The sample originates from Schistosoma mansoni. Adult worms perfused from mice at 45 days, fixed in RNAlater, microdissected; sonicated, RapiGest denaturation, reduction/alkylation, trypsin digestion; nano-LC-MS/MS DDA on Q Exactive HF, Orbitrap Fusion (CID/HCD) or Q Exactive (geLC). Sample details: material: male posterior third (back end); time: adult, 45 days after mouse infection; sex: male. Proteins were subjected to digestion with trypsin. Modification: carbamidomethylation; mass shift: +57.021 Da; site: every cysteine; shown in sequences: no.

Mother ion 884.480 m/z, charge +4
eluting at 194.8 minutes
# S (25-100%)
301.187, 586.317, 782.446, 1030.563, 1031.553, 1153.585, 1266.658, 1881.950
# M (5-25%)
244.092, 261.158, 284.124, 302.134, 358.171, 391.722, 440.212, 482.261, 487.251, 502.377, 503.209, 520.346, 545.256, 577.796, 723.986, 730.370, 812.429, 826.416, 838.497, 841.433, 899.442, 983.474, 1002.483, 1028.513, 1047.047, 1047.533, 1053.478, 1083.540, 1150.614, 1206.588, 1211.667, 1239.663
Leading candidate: NKDPLNDSVVALLGDSKDPLVSNLFTPVVGEPGK (prob. 0.90)
Modified residues: none | Molecular formula: C157H256N40O52 | Calculated mass: 3533.8617 Da | Residues the ladder does not order: N1-D3, P4-V9, V10-A11, L13-D18, P19-L24, F25-T26, P27-V28, G30-E31, P32-K34
Annotation: [(261.16, "int(LF)"), (284.12, "int(GEP)"), (301.19, "y3"), (302.13, "int(DSV)"), (358.17, "b3"), (391.72, "y8^2"), (440.21, "int(DPLN)"), (482.26, "int(PVVGE)"), (487.25, "y5"), (586.32, "y6"), (782.45, "y8"), (983.47, "b9"), (1030.56, "y10"), (1153.59, "b11"), (1239.66, "y12-18"), (1266.66, "b12"), (1881.95, "b18")]